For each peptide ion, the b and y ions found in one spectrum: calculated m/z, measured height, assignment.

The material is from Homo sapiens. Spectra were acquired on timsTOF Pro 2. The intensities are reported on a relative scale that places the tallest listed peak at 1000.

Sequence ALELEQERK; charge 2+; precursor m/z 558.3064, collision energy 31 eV
m/z=303.214, i=324, ion=y2
m/z=314.171, i=554, ion=b3
m/z=432.257, i=270, ion=y3
m/z=556.298, i=459, ion=b5
m/z=560.315, i=716, ion=y4
m/z=689.358, i=1000, ion=y5
m/z=802.442, i=311, ion=y6
m/z=931.484, i=487, ion=y7

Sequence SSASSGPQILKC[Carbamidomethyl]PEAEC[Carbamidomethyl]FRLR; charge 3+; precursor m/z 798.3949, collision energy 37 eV
m/z=333.140, i=419, ion=b4
m/z=376.205, i=616, ion=y5²⁺
m/z=476.245, i=1000, ion=y7²⁺
m/z=477.194, i=535, ion=b6
m/z=669.308, i=663, ion=y10²⁺
m/z=733.356, i=523, ion=y11²⁺
m/z=789.898, i=267, ion=y12²⁺
m/z=846.440, i=593, ion=y13²⁺
m/z=910.469, i=116, ion=y14²⁺
m/z=951.483, i=709, ion=y7
m/z=958.995, i=314, ion=y15²⁺
m/z=987.506, i=256, ion=y16²⁺
m/z=1031.022, i=872, ion=y17²⁺
m/z=1074.538, i=395, ion=y18²⁺
m/z=1177.578, i=151, ion=y9

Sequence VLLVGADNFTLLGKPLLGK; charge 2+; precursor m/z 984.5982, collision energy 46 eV
m/z=317.218, i=183, ion=y3
m/z=326.244, i=917, ion=b3
m/z=425.312, i=867, ion=b4
m/z=482.334, i=383, ion=b5
m/z=527.355, i=383, ion=y5
m/z=553.371, i=200, ion=b6
m/z=655.450, i=1000, ion=y6
m/z=668.398, i=250, ion=b7
m/z=712.472, i=700, ion=y7
m/z=825.556, i=500, ion=y8
m/z=929.509, i=933, ion=b9
m/z=1030.557, i=167, ion=b10
m/z=1039.687, i=450, ion=y10
m/z=1143.641, i=333, ion=b11
m/z=1186.756, i=167, ion=y11
m/z=1415.826, i=167, ion=y13
m/z=1543.884, i=1000, ion=y15

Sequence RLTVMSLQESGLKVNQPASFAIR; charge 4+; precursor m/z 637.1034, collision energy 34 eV
m/z=344.694, i=809, ion=b6²⁺
m/z=359.240, i=706, ion=y3
m/z=381.219, i=441, ion=y7²⁺
m/z=470.309, i=323, ion=b4
m/z=502.270, i=1000, ion=y9²⁺
m/z=593.341, i=368, ion=y5
m/z=664.378, i=412, ion=y6
m/z=688.381, i=794, ion=b6
m/z=761.430, i=500, ion=y7
m/z=801.465, i=544, ion=b7
m/z=889.489, i=647, ion=y8
m/z=892.988, i=735, ion=b16²⁺
m/z=929.524, i=147, ion=b8
m/z=1102.600, i=162, ion=y10
m/z=1315.704, i=382, ion=b12

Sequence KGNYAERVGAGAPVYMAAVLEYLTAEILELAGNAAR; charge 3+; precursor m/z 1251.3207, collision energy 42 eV
m/z=246.156, i=187, ion=y2
m/z=317.193, i=237, ion=y3
m/z=431.236, i=367, ion=y4
m/z=488.254, i=698, ion=b9²⁺
m/z=488.258, i=540, ion=y5
m/z=559.295, i=1000, ion=y6
m/z=672.379, i=755, ion=y7
m/z=801.421, i=72, ion=y8
m/z=914.505, i=245, ion=y9
m/z=953.486, i=367, ion=b19²⁺
m/z=1010.028, i=381, ion=b20²⁺
m/z=1027.589, i=503, ion=y10
m/z=1156.081, i=432, ion=b22²⁺
m/z=1156.632, i=72, ion=y11
m/z=1212.623, i=237, ion=b23²⁺
m/z=1227.669, i=72, ion=y12
m/z=1263.146, i=381, ion=b24²⁺
m/z=1271.649, i=425, ion=b13
m/z=1289.683, i=86, ion=y24²⁺
m/z=1298.665, i=72, ion=b25²⁺
m/z=1328.717, i=302, ion=y13
m/z=1363.186, i=338, ion=b26²⁺
m/z=1419.728, i=245, ion=b27²⁺
m/z=1441.801, i=166, ion=y14
m/z=1476.270, i=72, ion=b28²⁺
m/z=1540.792, i=252, ion=b29²⁺
m/z=1597.334, i=309, ion=b30²⁺
m/z=1604.864, i=180, ion=y15
m/z=1632.852, i=345, ion=b31²⁺
m/z=1661.363, i=72, ion=b32²⁺

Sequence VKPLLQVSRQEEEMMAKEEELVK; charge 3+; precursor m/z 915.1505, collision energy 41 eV
m/z=359.265, i=843, ion=y3
m/z=511.329, i=986, ion=b9²⁺
m/z=551.392, i=943, ion=b5
m/z=639.880, i=428, ion=b11²⁺
m/z=679.450, i=314, ion=b6
m/z=733.349, i=400, ion=y12²⁺
m/z=746.393, i=857, ion=y6
m/z=768.923, i=343, ion=b13²⁺
m/z=834.443, i=814, ion=b14²⁺
m/z=861.900, i=729, ion=y14²⁺
m/z=939.950, i=171, ion=y15²⁺
m/z=945.525, i=529, ion=y8
m/z=983.466, i=171, ion=y16²⁺
m/z=1076.566, i=343, ion=y9
m/z=1097.030, i=428, ion=y18²⁺
m/z=1128.572, i=543, ion=b19²⁺
m/z=1153.572, i=1000, ion=y19²⁺
m/z=1207.606, i=357, ion=y10
m/z=1249.635, i=457, ion=b21²⁺
m/z=1258.640, i=500, ion=y21²⁺
m/z=1299.169, i=471, ion=b22²⁺